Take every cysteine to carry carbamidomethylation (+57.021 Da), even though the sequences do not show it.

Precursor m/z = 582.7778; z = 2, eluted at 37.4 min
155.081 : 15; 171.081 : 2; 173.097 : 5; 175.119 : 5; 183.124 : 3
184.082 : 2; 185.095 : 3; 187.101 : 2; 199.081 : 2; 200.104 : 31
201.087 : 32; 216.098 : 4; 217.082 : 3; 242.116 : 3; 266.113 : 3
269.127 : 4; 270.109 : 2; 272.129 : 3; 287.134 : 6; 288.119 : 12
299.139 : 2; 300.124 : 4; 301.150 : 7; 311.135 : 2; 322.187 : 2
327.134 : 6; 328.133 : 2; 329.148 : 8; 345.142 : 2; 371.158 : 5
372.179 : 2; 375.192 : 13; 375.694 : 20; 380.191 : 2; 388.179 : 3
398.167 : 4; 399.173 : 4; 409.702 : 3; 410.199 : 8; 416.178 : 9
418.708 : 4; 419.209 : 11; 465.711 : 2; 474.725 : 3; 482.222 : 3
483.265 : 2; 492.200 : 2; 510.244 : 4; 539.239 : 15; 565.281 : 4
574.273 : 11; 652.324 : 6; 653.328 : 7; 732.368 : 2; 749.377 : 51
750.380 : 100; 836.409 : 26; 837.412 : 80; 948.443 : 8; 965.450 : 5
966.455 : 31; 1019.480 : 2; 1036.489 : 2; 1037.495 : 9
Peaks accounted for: 175.119 is y1; 322.187 is y2; 482.222 is y3; 539.239 is y4; 652.324 is y5; 749.377 is y6; 375.192 is y6^2; 836.409 is y7; 418.708 is y7^2; 965.450 is y8; 1036.489 is y9; 200.104 is b3; 329.148 is b4; 416.178 is b5; 409.702 is y7-18^2; 410.199 is y7-17^2; 311.135 is b4-18; 398.167 is b5-18; 301.150 is a4; 270.109 is int(AES-18); 288.119 is int(AES)
Call: GAAESPLGCFR (prob. 99%)
Elemental formula: C49H77N15O16S | Calculated mass: 1163.5393 Da | Backbone bonds with an ion: 9 of 10 | Protein match: AP2 domain transcription factor AP2XI-2 (AP2XI2, A0A125YJB8) | Neutral mass: 1163.541 Da | Order taken from the database: G1-A2

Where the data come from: The specimen is from Toxoplasma gondii ME49. The sample: extract: streptavidin enrichment of biotinylated proteins, in-gel tryptic digest. Digestion was done with trypsin.